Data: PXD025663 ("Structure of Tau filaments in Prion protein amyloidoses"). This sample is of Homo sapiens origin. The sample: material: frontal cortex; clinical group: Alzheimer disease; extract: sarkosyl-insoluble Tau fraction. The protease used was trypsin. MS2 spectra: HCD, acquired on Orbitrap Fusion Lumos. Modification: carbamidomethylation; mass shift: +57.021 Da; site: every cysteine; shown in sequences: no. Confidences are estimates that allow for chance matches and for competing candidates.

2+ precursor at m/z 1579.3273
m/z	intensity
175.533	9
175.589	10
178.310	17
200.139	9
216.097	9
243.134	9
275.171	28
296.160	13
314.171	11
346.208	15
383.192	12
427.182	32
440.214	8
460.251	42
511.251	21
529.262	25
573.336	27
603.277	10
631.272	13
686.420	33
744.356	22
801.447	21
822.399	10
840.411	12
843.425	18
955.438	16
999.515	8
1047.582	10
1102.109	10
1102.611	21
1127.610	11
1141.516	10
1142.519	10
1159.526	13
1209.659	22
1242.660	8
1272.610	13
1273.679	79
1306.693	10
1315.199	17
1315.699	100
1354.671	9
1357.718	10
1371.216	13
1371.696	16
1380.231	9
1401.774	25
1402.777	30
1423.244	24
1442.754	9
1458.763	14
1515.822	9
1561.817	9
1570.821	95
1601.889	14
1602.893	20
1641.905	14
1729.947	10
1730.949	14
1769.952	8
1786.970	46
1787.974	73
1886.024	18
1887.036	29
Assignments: 275.171 = y2, 346.208 = y3, 460.251 = y4, 573.336 = y5, 686.420 = y6, 801.447 = y7, 1047.582 = y9, 1273.679 = y11, 1401.774 = y12, 1601.889 = y14, 1729.947 = y16, 1786.970 = y17, 1886.024 = y18, 1102.109 = y21^2, 1315.199 = y25^2, 243.134 = b2, 314.171 = b3, 529.262 = b5, 840.411 = b8, 955.438 = b9, 1159.526 = b11, 1272.610 = b12, 1769.952 = y17-17, 1306.693 = y25-17^2, 296.160 = b3-18, 383.192 = b4-18, 511.251 = b5-18, 822.399 = b8-18, 1141.516 = b11-18, 1570.821 = precursor-17^2, 200.139 = internal AK, 216.097 = internal SQ, 427.182 = internal PDVD, 440.214 = internal QPDV, 631.272 = internal PDVDGF, 1102.611 = y21^2 iso1, 1142.519 = b11-18 iso1, 1402.777 = y12 iso1, 1602.893 = y14 iso1, 1730.949 = y16 iso1, 1787.974 = y17 iso1, 1887.036 = y18 iso1
Putative IDs:
1. ELASQPDVDGFLVGGASLKPEFVDIINAKQ	99%
PTMs: none; Molecular formula: C142H225N35O46; Theoretical neutral mass: 3156.6343 Da; Mass error: +1.8 ppm; Cleavages seen: 19 of 29; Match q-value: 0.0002; Source protein: Triosephosphate isomerase (TPI1, P60174); Observed mass: 3156.640 Da; Stretches of unproven order: E1-L2, S4-Q5, P6-V8, G10-F11, G15-A16, S17-L18, P20-E21, F22-V23, K29-Q30